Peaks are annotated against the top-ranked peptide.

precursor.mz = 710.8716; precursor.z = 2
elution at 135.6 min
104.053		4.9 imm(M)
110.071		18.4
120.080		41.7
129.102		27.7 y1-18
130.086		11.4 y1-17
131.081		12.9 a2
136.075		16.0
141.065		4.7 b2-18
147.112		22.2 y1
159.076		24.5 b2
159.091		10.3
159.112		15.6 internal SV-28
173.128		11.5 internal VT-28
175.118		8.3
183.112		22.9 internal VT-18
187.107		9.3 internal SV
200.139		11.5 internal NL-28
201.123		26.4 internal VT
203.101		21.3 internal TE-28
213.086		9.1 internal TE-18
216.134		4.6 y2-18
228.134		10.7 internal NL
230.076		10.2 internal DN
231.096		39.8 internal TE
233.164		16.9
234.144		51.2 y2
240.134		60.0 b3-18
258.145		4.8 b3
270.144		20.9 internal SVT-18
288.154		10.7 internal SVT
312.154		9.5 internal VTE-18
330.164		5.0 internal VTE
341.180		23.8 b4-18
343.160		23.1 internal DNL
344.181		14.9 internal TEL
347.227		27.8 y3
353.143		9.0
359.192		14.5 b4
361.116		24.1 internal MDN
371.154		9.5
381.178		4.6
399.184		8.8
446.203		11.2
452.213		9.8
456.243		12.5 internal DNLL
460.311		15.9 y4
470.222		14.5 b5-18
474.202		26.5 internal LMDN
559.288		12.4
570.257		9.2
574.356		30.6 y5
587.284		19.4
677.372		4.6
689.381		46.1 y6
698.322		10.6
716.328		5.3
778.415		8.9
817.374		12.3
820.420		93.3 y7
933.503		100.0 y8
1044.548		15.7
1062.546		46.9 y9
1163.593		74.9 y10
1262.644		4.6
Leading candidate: ASVTELMDNLLSK [secure]
PTMs: none
Calculated mass: 1419.7279 Da
Mass error: +0.5 ppm
Matched intensity: 80%
Backbone bonds with an ion: 11 of 12
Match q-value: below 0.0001
Source protein: MYO1 (MEDL_47296, A0A8S3TTT4)
Position in protein: 329-341
Stretches of unproven order: A1-S2

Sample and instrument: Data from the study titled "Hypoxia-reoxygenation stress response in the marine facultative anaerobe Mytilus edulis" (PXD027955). The biological material was derived from Mytilus edulis. The sample: material: digestive gland mitochondria; extract: phosphoprotein enrichment; treatment: hypoxia-reoxygenation (10 min anoxia, 15 min reoxygenation). The digestion used trypsin. Instrument of acquisition: Q Exactive.